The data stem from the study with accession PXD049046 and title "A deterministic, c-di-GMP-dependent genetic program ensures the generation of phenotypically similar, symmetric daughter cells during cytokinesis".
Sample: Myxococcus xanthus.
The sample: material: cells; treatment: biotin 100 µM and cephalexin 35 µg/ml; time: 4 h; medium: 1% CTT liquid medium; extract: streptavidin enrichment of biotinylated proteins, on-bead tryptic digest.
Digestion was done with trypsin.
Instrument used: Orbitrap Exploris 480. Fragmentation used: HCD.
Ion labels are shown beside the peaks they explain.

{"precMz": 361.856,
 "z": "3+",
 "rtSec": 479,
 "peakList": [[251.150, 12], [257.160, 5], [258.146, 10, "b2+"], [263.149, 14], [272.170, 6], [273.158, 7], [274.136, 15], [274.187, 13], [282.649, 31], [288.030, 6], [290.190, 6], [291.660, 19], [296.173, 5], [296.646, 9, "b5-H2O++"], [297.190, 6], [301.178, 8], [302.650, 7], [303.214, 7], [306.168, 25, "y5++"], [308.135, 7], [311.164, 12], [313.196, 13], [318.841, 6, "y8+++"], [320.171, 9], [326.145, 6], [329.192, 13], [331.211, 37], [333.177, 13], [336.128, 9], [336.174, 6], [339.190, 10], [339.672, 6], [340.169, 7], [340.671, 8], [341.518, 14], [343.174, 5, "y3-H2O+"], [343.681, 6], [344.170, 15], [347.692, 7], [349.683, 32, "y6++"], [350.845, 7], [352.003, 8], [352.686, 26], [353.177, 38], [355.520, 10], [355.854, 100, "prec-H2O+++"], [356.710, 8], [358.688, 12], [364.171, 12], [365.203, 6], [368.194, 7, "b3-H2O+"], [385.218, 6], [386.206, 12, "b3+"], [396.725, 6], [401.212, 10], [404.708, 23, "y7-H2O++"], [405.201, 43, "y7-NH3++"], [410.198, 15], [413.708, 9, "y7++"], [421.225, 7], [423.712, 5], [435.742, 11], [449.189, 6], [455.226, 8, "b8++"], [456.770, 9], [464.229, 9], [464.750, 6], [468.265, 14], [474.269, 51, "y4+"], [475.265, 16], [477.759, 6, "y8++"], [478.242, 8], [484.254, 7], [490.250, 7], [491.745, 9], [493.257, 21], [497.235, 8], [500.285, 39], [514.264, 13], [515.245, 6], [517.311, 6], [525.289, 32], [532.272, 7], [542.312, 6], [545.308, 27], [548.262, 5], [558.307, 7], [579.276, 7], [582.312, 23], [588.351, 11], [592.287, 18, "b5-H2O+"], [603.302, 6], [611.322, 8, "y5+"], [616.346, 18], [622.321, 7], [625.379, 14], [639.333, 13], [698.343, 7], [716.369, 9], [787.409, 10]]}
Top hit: EKQSHIEGR
Certainty: 0.99
PTMs: none | Chemical formula: C44H74N16O16 | Calculated mass: 1082.5469 Da | Organism: Myxococcus xanthus | Measured neutral mass: 1082.546 Da